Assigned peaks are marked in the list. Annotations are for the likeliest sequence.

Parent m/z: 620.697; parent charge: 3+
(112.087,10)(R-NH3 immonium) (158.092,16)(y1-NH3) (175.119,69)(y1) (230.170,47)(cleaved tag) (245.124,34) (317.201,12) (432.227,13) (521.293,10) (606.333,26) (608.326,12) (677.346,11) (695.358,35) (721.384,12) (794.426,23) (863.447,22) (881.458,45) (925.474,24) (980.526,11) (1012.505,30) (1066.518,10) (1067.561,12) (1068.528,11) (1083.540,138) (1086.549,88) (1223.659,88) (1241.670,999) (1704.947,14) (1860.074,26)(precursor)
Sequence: [TMT6plex]-YLVNQPPSK[TMT6plex]AER 60%; alternatively other 40%
Observed mass: 1859.069 Da

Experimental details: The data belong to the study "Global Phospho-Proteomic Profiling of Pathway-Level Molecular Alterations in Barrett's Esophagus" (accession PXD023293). The sample was sourced from Homo sapiens. Recorded for this sample: material: esophageal biopsy; multiplexed: Barrett's esophagus, paired adjacent normal and non-Barrett's control biopsies. The protein sample was treated with trypsin for digestion. Spectrometer: Q Exactive HF-X. Processing: isotope clusters collapsed and converted to charge 1; other peaks left as measured.